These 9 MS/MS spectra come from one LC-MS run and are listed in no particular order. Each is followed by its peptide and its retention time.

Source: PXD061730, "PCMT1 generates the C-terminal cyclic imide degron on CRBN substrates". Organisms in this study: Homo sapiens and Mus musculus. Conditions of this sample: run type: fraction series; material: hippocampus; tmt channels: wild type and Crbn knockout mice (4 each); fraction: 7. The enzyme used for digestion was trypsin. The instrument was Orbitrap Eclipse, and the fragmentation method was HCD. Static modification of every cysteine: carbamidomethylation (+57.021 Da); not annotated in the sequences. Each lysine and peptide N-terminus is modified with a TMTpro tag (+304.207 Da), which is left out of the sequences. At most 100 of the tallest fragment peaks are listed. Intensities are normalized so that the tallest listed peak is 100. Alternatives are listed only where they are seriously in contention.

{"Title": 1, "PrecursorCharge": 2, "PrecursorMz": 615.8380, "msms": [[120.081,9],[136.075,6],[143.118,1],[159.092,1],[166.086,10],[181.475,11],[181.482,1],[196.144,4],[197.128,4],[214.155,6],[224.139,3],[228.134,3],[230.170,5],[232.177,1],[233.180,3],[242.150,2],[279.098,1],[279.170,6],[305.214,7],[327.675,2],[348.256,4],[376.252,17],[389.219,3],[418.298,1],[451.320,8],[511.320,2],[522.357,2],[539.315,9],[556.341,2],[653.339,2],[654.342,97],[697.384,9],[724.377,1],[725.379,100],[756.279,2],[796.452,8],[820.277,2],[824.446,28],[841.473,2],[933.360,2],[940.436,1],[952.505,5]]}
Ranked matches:
- AYDAVQLF	very strong, 99%
Explained peaks: y1 = 166.086 | y2 = 279.170 | b1 = 376.252 | b2 = 539.315 | b3 = 654.342 | b4 = 725.379 | b5 = 824.446 | b6 = 952.505 | y3-H2O = 389.219 | a1 = 348.256 | a2 = 511.320 | a4 = 697.384 | a5 = 796.452 | internal-QL-CO = 214.155 | internal-VQ = 228.134 | internal-QL = 242.150 | internal-YD = 279.098 | immonium F = 120.081 | immonium Y = 136.075 | whole tag = 305.214
Retention time: 125.3 min

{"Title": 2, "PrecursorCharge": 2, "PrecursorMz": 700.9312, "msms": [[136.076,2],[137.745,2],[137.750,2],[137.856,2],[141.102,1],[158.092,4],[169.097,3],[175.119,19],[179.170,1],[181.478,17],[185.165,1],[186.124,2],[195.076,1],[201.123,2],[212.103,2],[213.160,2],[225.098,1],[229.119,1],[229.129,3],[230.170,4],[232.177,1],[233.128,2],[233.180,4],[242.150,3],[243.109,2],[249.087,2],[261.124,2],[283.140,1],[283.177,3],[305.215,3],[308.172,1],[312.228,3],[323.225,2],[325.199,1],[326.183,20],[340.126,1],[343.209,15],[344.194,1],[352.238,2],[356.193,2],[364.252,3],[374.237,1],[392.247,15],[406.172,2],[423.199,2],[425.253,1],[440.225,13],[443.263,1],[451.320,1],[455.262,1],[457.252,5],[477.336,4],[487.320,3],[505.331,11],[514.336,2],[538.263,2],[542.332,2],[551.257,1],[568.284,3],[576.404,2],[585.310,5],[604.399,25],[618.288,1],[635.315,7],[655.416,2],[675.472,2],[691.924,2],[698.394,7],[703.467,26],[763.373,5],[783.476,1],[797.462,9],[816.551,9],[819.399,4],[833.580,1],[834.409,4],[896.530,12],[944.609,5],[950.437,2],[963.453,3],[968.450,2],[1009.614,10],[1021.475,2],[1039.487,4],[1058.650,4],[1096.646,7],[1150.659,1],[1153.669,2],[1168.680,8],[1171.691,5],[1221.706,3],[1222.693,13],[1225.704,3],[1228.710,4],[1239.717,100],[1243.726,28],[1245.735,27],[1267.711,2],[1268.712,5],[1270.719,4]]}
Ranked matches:
- SIVVIQNPAR	very strong, 99%
Explained peaks: y1 = 175.119 | y3 = 343.209 | y4 = 457.252 | y5 = 585.310 | y6 = 698.394 | y7 = 797.462 | y8 = 896.530 | y9 = 1009.614 | b1 = 392.247 | b2 = 505.331 | b3 = 604.399 | b4 = 703.467 | b5 = 816.551 | b6 = 944.609 | b7 = 1058.650 | y1-NH3 = 158.092 | y2-NH3 = 229.129 | y3-H2O = 325.199 | y3-NH3 = 326.183 | y4-NH3 = 440.225 | y5-NH3 = 568.284 | b2-H2O = 487.320 | a1 = 364.252 | a2 = 477.336 | a3 = 576.404 | a4 = 675.472 | p-H2O^2 = 691.924 | internal-NPA = 283.140 | internal-IVV = 312.228 | internal-IQN = 356.193 | internal-VIQN = 455.262 | whole tag = 305.215
Retention time: 89.6 min

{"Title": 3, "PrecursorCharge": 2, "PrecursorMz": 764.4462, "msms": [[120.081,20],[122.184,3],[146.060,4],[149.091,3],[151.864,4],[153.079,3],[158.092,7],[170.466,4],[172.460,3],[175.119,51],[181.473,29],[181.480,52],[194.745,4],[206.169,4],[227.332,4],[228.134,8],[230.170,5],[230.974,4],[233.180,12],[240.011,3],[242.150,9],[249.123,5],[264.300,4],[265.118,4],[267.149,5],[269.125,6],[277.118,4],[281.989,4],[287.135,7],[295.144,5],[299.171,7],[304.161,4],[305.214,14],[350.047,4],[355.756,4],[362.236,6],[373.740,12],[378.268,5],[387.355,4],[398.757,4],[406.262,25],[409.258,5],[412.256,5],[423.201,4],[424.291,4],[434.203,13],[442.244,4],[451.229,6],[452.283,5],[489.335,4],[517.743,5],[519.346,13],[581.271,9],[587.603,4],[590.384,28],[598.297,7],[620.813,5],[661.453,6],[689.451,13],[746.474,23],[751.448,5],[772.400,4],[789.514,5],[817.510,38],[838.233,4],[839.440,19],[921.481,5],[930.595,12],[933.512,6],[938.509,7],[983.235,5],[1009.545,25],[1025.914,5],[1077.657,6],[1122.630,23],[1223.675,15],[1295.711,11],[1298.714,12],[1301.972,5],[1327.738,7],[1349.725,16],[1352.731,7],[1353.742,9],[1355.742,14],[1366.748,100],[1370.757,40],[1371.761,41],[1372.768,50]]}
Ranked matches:
- TIAVGALFFER	very strong, 99%
Explained peaks: y1 = 175.119 | y2 = 304.161 | y3 = 451.229 | y4 = 598.297 | y7 = 839.440 | y8 = 938.509 | y9 = 1009.545 | y10 = 1122.630 | b1 = 406.262 | b2 = 519.346 | b3 = 590.384 | b4 = 689.451 | b5 = 746.474 | b6 = 817.510 | b7 = 930.595 | b8 = 1077.657 | y1-NH3 = 158.092 | y2-NH3 = 287.135 | y3-NH3 = 434.203 | y4-NH3 = 581.271 | y8-NH3 = 921.481 | a1 = 378.268 | a4 = 661.453 | a6 = 789.514 | internal-AVG = 228.134 | internal-GAL = 242.150 | internal-AVGA = 299.171 | immonium F = 120.081 | whole tag = 305.214
Retention time: 143.6 min

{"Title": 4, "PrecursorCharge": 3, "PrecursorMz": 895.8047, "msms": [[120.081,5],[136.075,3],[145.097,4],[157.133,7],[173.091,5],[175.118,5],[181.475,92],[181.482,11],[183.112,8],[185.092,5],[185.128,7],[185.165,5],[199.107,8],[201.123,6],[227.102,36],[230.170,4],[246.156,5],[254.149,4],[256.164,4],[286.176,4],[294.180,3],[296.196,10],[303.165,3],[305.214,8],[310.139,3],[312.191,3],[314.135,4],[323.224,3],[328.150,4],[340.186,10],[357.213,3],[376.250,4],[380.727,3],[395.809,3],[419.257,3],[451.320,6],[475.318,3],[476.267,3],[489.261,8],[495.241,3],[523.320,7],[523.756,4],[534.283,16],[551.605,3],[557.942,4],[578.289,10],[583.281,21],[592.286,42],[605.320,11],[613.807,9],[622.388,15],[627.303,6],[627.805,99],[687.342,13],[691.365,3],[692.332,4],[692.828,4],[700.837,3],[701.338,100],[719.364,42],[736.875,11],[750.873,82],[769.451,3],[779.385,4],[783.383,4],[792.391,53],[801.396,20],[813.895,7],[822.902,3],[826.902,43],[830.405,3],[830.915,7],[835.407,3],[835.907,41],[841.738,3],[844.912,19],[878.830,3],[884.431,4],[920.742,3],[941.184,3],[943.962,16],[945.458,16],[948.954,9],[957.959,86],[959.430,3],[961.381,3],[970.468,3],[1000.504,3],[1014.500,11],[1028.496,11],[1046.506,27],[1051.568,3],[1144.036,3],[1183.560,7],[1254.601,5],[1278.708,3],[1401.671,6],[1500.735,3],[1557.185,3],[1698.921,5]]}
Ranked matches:
- NDANPETHAFVTSPEIVTALAIA	very strong, 99%
Explained peaks: b1 = 419.257 | b2 = 534.283 | b3 = 605.320 | b4 = 719.364 | b6 = 945.458 | b7 = 1046.506 | b8 = 1183.560 | b8^2 = 592.286 | b9 = 1254.601 | b9^2 = 627.805 | b10 = 1401.671 | b10^2 = 701.338 | b11 = 1500.735 | b11^2 = 750.873 | b12^2 = 801.396 | b13^2 = 844.912 | b15^2 = 957.959 | b16^2 = 1014.500 | y2-H2O = 185.128 | y3-H2O = 256.164 | b7-H2O = 1028.496 | b8-H2O^2 = 583.281 | b10-H2O^2 = 692.332 | b10-NH3^2 = 692.828 | b12-H2O^2 = 792.391 | b13-H2O^2 = 835.907 | b14-H2O^2 = 884.431 | b15-H2O^2 = 948.954 | a4 = 691.365 | internal-TA-CO = 145.097 | internal-TA = 173.091 | internal-VT-H2O = 183.112 | internal-SP = 185.092 | internal-PE-CO = 199.107 | internal-VT = 201.123 | internal-PE = 227.102 | internal-TAL = 286.176 | internal-PET-H2O = 310.139 | internal-SPE = 314.135 | internal-PET = 328.150 | internal-PEI = 340.186 | internal-TALA = 357.213 | immonium F = 120.081 | whole tag = 305.214
Retention time: 147.3 min

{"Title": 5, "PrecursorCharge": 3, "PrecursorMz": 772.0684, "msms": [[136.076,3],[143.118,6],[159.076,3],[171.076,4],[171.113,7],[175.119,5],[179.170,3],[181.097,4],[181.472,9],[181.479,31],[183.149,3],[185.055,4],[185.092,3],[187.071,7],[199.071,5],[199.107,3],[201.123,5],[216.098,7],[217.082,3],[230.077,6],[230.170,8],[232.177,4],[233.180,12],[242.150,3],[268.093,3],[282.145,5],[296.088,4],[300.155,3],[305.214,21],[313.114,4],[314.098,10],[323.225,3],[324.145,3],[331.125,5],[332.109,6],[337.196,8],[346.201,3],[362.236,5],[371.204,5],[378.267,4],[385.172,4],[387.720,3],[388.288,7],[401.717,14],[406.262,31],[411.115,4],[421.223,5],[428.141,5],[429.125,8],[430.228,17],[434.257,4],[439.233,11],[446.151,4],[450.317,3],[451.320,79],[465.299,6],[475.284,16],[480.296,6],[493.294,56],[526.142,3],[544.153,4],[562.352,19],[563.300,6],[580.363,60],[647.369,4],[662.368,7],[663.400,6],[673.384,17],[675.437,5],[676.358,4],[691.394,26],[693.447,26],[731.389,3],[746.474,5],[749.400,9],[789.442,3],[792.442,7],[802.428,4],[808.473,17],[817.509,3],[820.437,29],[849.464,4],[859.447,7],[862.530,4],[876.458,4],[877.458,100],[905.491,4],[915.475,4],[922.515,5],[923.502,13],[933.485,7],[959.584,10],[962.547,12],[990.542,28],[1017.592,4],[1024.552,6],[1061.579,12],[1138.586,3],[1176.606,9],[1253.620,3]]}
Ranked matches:
- TSPTEGLADNTN(deam)DLEK	strong, 90%
- TSPTEGLADN(deam)TNDLEK	very weak, 5%
The site of the modification is ambiguous.
Explained peaks (top candidate): y1 = 451.320 | y2 = 580.363 | y3 = 693.447 | y4 = 808.473 | y5 = 923.502 | y6 = 1024.552 | y7 = 1138.586 | y8 = 1253.620 | b1 = 406.262 | b2 = 493.294 | b4 = 691.394 | b5 = 820.437 | b6 = 877.458 | b7 = 990.542 | b8 = 1061.579 | b9 = 1176.606 | y3-H2O = 675.437 | y5-H2O = 905.491 | b2-H2O = 475.284 | b4-H2O = 673.384 | b5-H2O = 802.428 | b6-H2O = 859.447 | a1 = 378.267 | a2 = 465.299 | a3 = 562.352 | a4 = 663.400 | a5 = 792.442 | a6 = 849.464 | a7 = 962.547 | internal-GL-CO = 143.118 | internal-EG-CO = 159.076 | internal-GL = 171.113 | internal-PT-H2O = 181.097 | internal-SP = 185.092 | internal-EG = 187.071 | internal-TN(deam)-H2O = 199.071 | internal-PT = 199.107 | internal-NT = 216.098 | internal-TN(deam) = 217.082 | internal-DN = 230.077 | internal-GLA = 242.150 | internal-EGL-H2O = 282.145 | internal-EGL = 300.155 | internal-DNT-H2O = 313.114 | internal-TN(deam)D-H2O = 314.098 | internal-DNT = 331.125 | internal-TN(deam)D = 332.109 | internal-PTEG = 385.172 | internal-DNTN(deam) = 446.151 | whole tag = 305.214
Retention time: 95.3 min

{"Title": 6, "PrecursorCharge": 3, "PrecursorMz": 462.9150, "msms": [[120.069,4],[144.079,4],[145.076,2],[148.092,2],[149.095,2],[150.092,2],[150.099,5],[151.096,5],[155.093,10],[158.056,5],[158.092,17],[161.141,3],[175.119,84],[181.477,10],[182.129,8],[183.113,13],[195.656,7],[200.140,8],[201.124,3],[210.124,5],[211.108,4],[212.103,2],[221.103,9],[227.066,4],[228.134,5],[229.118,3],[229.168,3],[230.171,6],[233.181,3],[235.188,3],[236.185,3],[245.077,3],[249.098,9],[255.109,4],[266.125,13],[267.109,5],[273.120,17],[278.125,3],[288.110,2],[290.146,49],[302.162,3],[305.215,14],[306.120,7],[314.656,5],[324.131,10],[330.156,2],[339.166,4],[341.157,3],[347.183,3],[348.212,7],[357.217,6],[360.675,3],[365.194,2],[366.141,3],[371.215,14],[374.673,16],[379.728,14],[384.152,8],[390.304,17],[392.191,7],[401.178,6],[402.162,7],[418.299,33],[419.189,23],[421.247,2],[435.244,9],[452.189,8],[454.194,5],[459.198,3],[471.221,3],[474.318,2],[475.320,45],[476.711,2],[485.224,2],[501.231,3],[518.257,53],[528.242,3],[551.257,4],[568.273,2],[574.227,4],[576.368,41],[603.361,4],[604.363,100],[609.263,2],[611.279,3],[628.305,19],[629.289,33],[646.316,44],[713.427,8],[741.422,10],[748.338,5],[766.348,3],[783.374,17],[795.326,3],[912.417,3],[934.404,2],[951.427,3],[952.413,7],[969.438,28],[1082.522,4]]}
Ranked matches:
- IGEHQVEDR	very strong, 99%
Explained peaks: y1 = 175.119 | y2 = 290.146 | y3 = 419.189 | y4 = 518.257 | y5 = 646.316 | y6 = 783.374 | y6^2 = 392.191 | y7 = 912.417 | y8 = 969.438 | y8^2 = 485.224 | b1 = 418.299 | b2 = 475.320 | b3 = 604.363 | b4 = 741.422 | b4^2 = 371.215 | b5^2 = 435.244 | y1-NH3 = 158.092 | y2-NH3 = 273.120 | y3-H2O = 401.178 | y3-NH3 = 402.162 | y4-NH3 = 501.231 | y5-H2O = 628.305 | y5-NH3 = 629.289 | y5-H2O^2 = 314.656 | y6-NH3 = 766.348 | y8-H2O = 951.427 | y8-NH3 = 952.413 | y8-NH3^2 = 476.711 | a1 = 390.304 | a3 = 576.368 | a4 = 713.427 | internal-QV-CO = 200.140 | internal-VE-CO = 201.124 | internal-VE-H2O = 211.108 | internal-ED-H2O = 227.066 | internal-QV = 228.134 | internal-VE = 229.118 | internal-ED = 245.077 | internal-EH-H2O = 249.098 | internal-HQ = 266.125 | internal-EH = 267.109 | internal-GEH-H2O = 306.120 | internal-GEH = 324.131 | internal-HQV = 365.194 | internal-GEHQ = 452.189 | whole tag = 305.215
Retention time: 49.3 min

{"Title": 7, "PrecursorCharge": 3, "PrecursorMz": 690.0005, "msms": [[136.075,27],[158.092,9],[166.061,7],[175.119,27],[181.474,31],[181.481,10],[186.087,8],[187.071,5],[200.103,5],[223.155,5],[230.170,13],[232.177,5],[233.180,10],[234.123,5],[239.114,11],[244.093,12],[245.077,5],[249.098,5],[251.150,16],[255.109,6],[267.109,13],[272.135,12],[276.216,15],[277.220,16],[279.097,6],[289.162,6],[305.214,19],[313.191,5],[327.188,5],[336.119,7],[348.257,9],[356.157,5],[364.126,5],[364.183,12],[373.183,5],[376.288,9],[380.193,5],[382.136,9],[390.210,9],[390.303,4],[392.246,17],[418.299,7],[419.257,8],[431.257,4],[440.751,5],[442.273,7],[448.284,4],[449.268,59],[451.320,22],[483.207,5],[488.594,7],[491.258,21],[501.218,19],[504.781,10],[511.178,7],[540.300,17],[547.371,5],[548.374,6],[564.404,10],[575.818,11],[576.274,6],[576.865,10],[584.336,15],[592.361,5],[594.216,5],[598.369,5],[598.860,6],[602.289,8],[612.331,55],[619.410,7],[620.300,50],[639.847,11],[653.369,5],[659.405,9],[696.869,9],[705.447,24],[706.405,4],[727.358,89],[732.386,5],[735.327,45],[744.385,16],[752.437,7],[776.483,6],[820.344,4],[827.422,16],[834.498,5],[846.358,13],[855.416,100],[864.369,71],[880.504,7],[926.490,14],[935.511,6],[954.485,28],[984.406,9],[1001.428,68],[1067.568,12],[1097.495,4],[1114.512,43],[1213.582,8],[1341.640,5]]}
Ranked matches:
- SGYDQVLHEDETTNR	very strong, 99%
Explained peaks: y1 = 175.119 | y2 = 289.162 | y3 = 390.210 | y4 = 491.258 | y5 = 620.300 | y6 = 735.327 | y7 = 864.369 | y8 = 1001.428 | y8^2 = 501.218 | y9 = 1114.512 | y10 = 1213.582 | y11 = 1341.640 | b1 = 392.246 | b2 = 449.268 | b3 = 612.331 | b4 = 727.358 | b5 = 855.416 | b6 = 954.485 | b7 = 1067.568 | y1-NH3 = 158.092 | y2-NH3 = 272.135 | y3-NH3 = 373.183 | y5-H2O = 602.289 | y7-H2O = 846.358 | y8-NH3 = 984.406 | y9-NH3 = 1097.495 | b2-H2O = 431.257 | a3 = 584.336 | a5 = 827.422 | a6 = 926.490 | internal-LH-CO = 223.155 | internal-HE-CO = 239.114 | internal-DQ = 244.093 | internal-ED = 245.077 | internal-HE-H2O = 249.098 | internal-LH = 251.150 | internal-HE = 267.109 | internal-YD = 279.097 | internal-GYD = 336.119 | internal-HED-H2O = 364.126 | internal-LHE = 380.193 | internal-HED = 382.136 | internal-HEDE = 511.178 | immonium Y = 136.075 | whole tag = 305.214
Retention time: 74.0 min

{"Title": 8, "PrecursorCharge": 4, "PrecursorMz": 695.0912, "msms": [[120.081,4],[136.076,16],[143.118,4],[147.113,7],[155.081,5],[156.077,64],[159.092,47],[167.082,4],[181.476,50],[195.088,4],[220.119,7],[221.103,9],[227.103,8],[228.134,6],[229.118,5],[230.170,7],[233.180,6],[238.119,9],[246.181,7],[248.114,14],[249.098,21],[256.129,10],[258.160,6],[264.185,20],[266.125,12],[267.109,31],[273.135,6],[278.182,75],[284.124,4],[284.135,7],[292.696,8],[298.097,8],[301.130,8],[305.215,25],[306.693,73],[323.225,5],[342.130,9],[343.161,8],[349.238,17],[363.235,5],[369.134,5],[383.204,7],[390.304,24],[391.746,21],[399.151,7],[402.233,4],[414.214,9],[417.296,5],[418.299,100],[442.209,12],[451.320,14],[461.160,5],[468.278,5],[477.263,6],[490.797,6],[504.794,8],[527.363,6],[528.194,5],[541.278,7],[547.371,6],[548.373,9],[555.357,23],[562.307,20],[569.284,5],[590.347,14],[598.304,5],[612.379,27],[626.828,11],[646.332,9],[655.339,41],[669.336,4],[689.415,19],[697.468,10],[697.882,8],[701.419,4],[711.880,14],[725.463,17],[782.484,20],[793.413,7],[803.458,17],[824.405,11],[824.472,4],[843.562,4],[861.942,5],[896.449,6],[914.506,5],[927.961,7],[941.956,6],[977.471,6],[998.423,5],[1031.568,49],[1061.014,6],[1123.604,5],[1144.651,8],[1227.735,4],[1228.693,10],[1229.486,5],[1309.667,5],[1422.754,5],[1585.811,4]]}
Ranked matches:
- LHGLGPEDEGIYHCAPSAWVQH	very strong, 99%
Explained peaks: y1 = 156.077 | y2 = 284.135 | y3 = 383.204 | y4 = 569.284 | y7 = 824.405 | b1 = 418.299 | b2 = 555.357 | b2^2 = 278.182 | b3 = 612.379 | b3^2 = 306.693 | b4 = 725.463 | b4^2 = 363.235 | b5 = 782.484 | b5^2 = 391.746 | b7^2 = 504.794 | b8 = 1123.604 | b8^2 = 562.307 | b9^2 = 626.828 | b10 = 1309.667 | b10^2 = 655.339 | b11 = 1422.754 | b11^2 = 711.880 | b12 = 1585.811 | b12^2 = 793.413 | b13^2 = 861.942 | b14^2 = 941.956 | b15^2 = 977.471 | y2-H2O = 266.125 | y2-NH3 = 267.109 | b10-H2O^2 = 646.332 | a1 = 390.304 | a2 = 527.363 | a4 = 697.468 | internal-GP = 155.081 | internal-HG = 195.088 | internal-PE = 227.103 | internal-VQ = 228.134 | internal-APS-H2O = 238.119 | internal-APS = 256.129 | internal-YH-CO = 273.135 | internal-GPE = 284.124 | internal-HC = 298.097 | internal-YH = 301.130 | internal-PED = 342.130 | internal-HCA = 369.134 | internal-GPED = 399.151 | internal-IYH = 414.214 | internal-PSAW = 442.209 | internal-YHC = 461.160 | internal-PEDEG = 528.194 | internal-PSAWV = 541.278 | internal-PSAWVQ = 669.336 | immonium Y = 136.076 | immonium W = 159.092 | whole tag = 305.215
Retention time: 114.4 min

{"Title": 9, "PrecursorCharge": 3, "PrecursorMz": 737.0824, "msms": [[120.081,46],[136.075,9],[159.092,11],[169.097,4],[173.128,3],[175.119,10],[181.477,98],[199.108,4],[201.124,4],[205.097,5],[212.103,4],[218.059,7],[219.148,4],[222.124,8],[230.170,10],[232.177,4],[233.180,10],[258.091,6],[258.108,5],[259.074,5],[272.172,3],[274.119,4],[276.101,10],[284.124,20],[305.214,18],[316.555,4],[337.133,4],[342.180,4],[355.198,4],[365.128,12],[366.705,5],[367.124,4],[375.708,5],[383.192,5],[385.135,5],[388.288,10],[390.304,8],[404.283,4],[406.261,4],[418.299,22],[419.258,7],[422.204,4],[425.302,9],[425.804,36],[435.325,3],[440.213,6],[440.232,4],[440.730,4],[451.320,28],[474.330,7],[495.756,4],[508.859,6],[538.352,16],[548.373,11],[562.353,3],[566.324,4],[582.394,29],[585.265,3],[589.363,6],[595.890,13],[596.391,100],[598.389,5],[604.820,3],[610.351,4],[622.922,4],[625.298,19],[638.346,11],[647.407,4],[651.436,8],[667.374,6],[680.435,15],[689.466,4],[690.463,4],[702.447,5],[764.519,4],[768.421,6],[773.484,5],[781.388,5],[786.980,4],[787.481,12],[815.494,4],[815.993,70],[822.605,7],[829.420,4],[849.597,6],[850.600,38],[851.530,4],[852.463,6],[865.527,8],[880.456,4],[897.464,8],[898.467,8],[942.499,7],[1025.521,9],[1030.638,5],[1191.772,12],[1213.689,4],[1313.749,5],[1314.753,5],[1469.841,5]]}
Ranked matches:
- LKPPFPADVGVFGCP	very strong, 99%
Explained peaks: y2 = 276.101 | b1 = 418.299 | b2 = 850.600 | b2^2 = 425.804 | b3^2 = 474.330 | b5 = 1191.772 | b5^2 = 596.391 | b7^2 = 680.435 | b9^2 = 787.481 | b10^2 = 815.993 | b11^2 = 865.527 | y2-H2O = 258.091 | a1 = 390.304 | a2 = 822.605 | internal-PAD = 284.124 | internal-PPF = 342.180 | internal-FGC = 365.128 | internal-PADV = 383.192 | internal-PADVG = 440.213 | internal-PPFPAD = 625.298 | immonium F = 120.081 | whole tag = 305.214
Retention time: 150.9 min